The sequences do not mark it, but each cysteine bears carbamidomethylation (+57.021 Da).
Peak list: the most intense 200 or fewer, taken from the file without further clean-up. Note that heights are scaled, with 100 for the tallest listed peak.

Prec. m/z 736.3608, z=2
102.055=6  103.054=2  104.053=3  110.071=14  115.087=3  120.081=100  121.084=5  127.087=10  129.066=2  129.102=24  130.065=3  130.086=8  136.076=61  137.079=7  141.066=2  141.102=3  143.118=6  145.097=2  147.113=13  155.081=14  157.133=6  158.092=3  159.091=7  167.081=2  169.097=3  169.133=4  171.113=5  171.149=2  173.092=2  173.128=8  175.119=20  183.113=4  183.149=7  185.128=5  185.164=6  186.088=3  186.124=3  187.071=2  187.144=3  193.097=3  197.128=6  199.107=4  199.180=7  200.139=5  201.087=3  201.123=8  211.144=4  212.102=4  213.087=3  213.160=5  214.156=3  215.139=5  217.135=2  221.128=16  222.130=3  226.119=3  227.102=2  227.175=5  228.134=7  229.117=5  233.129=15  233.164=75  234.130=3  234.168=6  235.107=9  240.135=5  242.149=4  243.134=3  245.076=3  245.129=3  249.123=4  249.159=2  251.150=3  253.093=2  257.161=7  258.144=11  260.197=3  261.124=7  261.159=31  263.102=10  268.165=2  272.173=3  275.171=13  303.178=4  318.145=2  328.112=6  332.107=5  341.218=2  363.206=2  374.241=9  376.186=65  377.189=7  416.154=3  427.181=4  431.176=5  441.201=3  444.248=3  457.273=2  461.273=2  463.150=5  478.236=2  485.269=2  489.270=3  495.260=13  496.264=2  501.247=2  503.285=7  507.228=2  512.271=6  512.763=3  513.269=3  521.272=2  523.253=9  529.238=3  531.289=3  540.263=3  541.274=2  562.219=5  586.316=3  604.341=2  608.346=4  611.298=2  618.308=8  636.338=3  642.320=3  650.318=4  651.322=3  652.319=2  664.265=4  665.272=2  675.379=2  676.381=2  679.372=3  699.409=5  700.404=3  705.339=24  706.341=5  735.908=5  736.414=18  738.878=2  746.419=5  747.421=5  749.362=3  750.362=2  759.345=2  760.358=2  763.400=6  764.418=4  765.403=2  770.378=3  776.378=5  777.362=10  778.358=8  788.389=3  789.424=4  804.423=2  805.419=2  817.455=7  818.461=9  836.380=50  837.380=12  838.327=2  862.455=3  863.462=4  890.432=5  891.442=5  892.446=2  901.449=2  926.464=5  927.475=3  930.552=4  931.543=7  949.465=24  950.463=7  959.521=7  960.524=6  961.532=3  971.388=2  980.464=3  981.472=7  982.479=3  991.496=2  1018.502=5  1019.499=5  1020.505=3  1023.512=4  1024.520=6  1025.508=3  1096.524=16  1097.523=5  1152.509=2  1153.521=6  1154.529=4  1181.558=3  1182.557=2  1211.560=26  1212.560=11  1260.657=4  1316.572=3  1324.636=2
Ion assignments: 147.113 (y1) | 275.171 (y2) | 374.241 (y3) | 503.285 (y4) | 618.308 (y5) | 705.339 (y6) | 836.380 (y7) | 949.465 (y8) | 1096.524 (y9) | 1211.560 (y10) | 1324.636 (y11) | 261.159 (b2) | 376.186 (b3) | 523.253 (b4) | 636.338 (b5) | 129.102 (y1-18) | 130.086 (y1-17) | 257.161 (y2-18) | 258.144 (y2-17) | 485.269 (y4-18) | 749.362 (b6-18) | 233.164 (a2) | 495.260 (a4) | 608.346 (a5) | 200.139 (internal VQ-28) | 201.123 (internal LD-28) | 217.135 (internal IM-28) | 228.134 (internal VQ) | 229.117 (internal LD) | 235.107 (internal DF-28) | 245.076 (internal DE) | 245.129 (internal IM) | 263.102 (internal DF) | 332.107 (internal SDE) | 431.176 (internal SDEV) | 463.150 (internal MSDE) | 489.270 (internal LDFI) | 507.228 (internal DFIM) | 102.055 (E immonium) | 104.053 (M immonium) | 120.081 (F immonium) | 121.084 (F immonium+i) | 234.168 (a2+i) | 377.189 (b3+i) | 496.264 (a4+i) | 706.341 (y6+i) | 750.362 (b6-18+i) | 837.380 (y7+i) | 950.463 (y8+i) | 1097.523 (y9+i) | 1212.560 (y10+i)
Candidate: FLDFIMSDEVQK, probability 0.99
PTMs: none
Molecular formula: C67H102N14O21S
Theoretical neutral mass: 1470.7065 Da
Precursor mass error: +0.4 ppm
Matched intensity: 50%
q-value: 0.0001
Neutral mass: 1470.707 Da
Order not shown by the fragments: none
Looks chimeric with: TFYDHLLQYPYLENM[Oxidation]IK, charge 3, m/z 735.36; its peaks: 249.123 (b2) | 260.197 (y2) | 521.272 (y4) | 650.318 (y5) | 763.400 (y6) | 926.464 (y7) | 1018.502 (b8) | 1023.512 (y8) | 1181.558 (b9)

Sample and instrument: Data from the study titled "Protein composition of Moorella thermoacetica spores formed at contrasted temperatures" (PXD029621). Taxonomy: Moorella thermoacetica ATCC 39073. Conditions of this sample: strain: ATCC 39073; material: spores; treatment: sporulation at 55 °C; medium: meat liver agar; extract: total spore protein extract. The digesting enzyme was trypsin. The fragmentation method was HCD, and the measurements were made on Exactive Plus.